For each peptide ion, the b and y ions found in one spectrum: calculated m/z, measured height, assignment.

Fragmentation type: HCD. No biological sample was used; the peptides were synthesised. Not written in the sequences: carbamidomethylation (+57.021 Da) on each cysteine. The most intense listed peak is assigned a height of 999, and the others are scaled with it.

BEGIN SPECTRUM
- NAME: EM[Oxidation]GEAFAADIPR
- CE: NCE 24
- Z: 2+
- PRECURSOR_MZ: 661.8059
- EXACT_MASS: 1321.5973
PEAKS
175.119/40 = y1+; 272.172/569 = y2+; 277.085/200 = b2+; 334.107/60 = b3+; 385.256/260 = y3+;
463.149/80 = b4+; 500.283/240 = y4+; 523.767/20 = y10++; 534.186/70 = b5+; 571.320/579 = y5+;
597.285/50 = y11++; 642.357/999 = y6+; 681.255/50 = b6+; 752.292/30 = b7+; 789.425/869 = y7+;
823.329/20 = b8+; 860.462/719 = y8+; 938.356/30 = b9+; 989.505/70 = y9+; 1046.526/559 = y10+;
1051.440/30 = b10+
END SPECTRUM

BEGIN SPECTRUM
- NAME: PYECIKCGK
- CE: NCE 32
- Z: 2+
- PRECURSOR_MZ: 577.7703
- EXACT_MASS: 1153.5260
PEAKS
147.113/120 = y1+; 204.134/160 = y2+; 261.123/529 = b2+; 364.165/500 = y3+; 383.191/60 = y6++;
390.166/280 = b3+; 447.712/90 = y7++; 476.207/20 = b7++; 492.260/440 = y4+; 529.244/440 = y8++;
550.197/180 = b4+; 605.344/220 = y5+; 663.281/90 = b5+; 765.375/519 = y6+; 791.376/40 = b6+;
894.417/999 = y7+; 951.406/30 = b7+; 1008.428/20 = b8+; 1057.480/699 = y8+
END SPECTRUM

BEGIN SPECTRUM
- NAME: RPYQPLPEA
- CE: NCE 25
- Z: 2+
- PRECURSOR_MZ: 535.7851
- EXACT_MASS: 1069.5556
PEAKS
219.098/10 = y2+; 254.161/20 = b2+; 273.145/40 = b4++; 316.150/959 = y3+; 321.672/160 = b5++;
378.214/70 = b6++; 417.224/10 = b3+; 426.740/50 = b7++; 491.261/30 = b8++; 526.287/40 = y5+;
545.283/200 = b4+; 755.420/999 = b6+; 981.515/20 = b8+
END SPECTRUM

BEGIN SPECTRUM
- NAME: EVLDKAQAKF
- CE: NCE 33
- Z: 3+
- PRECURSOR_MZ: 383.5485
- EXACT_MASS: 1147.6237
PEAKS
166.086/240 = y1+; 183.113/999 = y3++; 229.118/70 = b2+; 294.181/140 = y2+; 346.708/120 = y6++;
365.218/100 = y3+; 404.222/220 = y7++; 460.764/100 = y8++; 493.277/60 = y4+; 510.298/10 = y9++;
564.314/220 = y5+; 692.409/70 = y6+; 807.436/100 = y7+
END SPECTRUM

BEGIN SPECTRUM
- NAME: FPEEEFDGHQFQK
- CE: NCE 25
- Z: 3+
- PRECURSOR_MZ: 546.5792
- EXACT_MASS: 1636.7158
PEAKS
147.113/93 = y1+; 245.128/116 = b2+; 344.182/23 = y5++; 372.693/302 = y6++; 374.171/46 = b3+;
422.240/46 = y3+; 430.206/46 = y7++; 503.741/93 = y8++; 544.720/23 = b9++; 550.298/93 = y4+;
568.262/46 = y9++; 608.749/93 = b10++; 632.256/46 = b5+; 632.783/186 = y10++; 682.283/46 = b11++;
697.305/604 = y11++; 744.379/46 = y6+; 745.831/999 = y12++; 859.406/70 = y7+; 894.352/93 = b7+;
1006.474/46 = y8+
END SPECTRUM

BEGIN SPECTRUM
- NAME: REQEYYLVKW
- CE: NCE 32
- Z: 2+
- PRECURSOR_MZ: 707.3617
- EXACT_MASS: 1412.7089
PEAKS
205.097/50 = y1+; 333.192/509 = y2+; 353.661/40 = b5++; 414.210/10 = b3+; 432.261/50 = y3+;
435.193/40 = b6++; 491.735/20 = b7++; 543.252/130 = b4+; 706.315/320 = b5+; 869.379/599 = b6+;
982.463/929 = b7+; 1081.531/999 = b8+; 1209.626/100 = b9+
END SPECTRUM